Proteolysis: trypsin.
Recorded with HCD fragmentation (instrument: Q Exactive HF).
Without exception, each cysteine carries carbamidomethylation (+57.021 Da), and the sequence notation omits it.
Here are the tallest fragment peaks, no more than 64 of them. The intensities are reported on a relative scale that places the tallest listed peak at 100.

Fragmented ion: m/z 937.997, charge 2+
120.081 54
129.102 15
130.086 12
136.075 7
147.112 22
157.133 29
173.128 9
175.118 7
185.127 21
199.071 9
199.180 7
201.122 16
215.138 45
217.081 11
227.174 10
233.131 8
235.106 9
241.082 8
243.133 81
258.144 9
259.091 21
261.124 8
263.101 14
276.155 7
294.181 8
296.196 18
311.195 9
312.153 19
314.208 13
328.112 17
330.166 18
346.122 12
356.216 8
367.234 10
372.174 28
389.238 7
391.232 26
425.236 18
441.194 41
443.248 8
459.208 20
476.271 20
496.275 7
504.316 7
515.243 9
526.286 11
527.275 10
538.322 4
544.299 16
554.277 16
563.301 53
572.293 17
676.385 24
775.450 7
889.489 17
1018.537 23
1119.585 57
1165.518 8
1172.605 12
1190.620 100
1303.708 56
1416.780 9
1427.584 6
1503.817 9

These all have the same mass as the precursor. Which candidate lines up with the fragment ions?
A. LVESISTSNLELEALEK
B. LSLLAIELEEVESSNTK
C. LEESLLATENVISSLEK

Answer: C
In terms of matched b and y ions, the counts are 3 for A, 3 for B and 18 for C.

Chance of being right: 0.99
Explained peaks: y1 +K at 147.11, y2 +E at 276.16, y3 +L at 389.24, y4 +S at 476.27, y5 +S at 563.30, y6 +I at 676.39, y7 +V at 775.45, y8 +N at 889.49, y9 +E at 1018.54, y10 +T at 1119.59, y11 +A at 1190.62, y12 +L at 1303.71, y13 +L at 1416.78, y14 +S at 1503.82, b2 +LE at 243.13, b3 +E at 372.17, b4 +S at 459.21, b5 +L at 572.29, y1-H2O at 129.10, y1-NH3 at 130.09, y2-H2O at 258.14, y11-H2O at 1172.61, b4-H2O at 441.19, b5-H2O at 554.28, a2 at 215.14, a5 at 544.30, internal-LA-CO at 157.13, internal-SL-CO at 173.13, internal-LA at 185.13, internal-ES-H2O at 199.07, internal-LL-CO at 199.18, internal-SL at 201.12, internal-ES at 217.08, internal-LL at 227.17, internal-EE-H2O at 241.08, internal-EE at 259.09, internal-SLL-H2O at 296.20, internal-ESL-H2O at 312.15, internal-SLL at 314.21, internal-EES-H2O at 328.11, internal-ESL at 330.17, internal-EES at 346.12, internal-ESLL at 443.25